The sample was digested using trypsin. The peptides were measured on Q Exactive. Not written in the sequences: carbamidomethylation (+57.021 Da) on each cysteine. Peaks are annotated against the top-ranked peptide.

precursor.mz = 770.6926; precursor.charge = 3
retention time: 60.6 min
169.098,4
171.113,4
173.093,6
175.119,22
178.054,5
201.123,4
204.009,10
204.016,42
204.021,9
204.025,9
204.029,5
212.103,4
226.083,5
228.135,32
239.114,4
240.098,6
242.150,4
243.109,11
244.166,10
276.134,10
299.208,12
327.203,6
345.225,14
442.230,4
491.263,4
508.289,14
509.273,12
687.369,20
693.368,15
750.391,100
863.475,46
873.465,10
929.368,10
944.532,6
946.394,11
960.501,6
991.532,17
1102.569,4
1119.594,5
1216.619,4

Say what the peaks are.
y1 +R: 175.12
y3 +GI: 345.23
y4 +Y: 508.29
y6 +GQ: 693.37
y7 +G: 750.39
y8 +L: 863.48
y9 +Q: 991.53
y10 +Q: 1119.59
b3 +VGA: 228.14
b4 +V: 327.20
b5 +D: 442.23
b9: 946.39
y4-NH3: 491.26
y10-NH3: 1102.57
y11-NH3: 1216.62
b9-NH3: 929.37
a4: 299.21
int(AV): 171.11
int(QL): 242.15
int(NQ): 243.11

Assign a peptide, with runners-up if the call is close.
1. VGAVDM[Oxidation]DNQMNQQLGGQYGIR (98%)

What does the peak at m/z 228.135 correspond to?
m/z 228.135 is labelled b3, which refers to the first 3 residues (VGA), charge 1+.

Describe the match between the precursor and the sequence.
Calculated m/z 770.6916 implies an error of +1.3 ppm.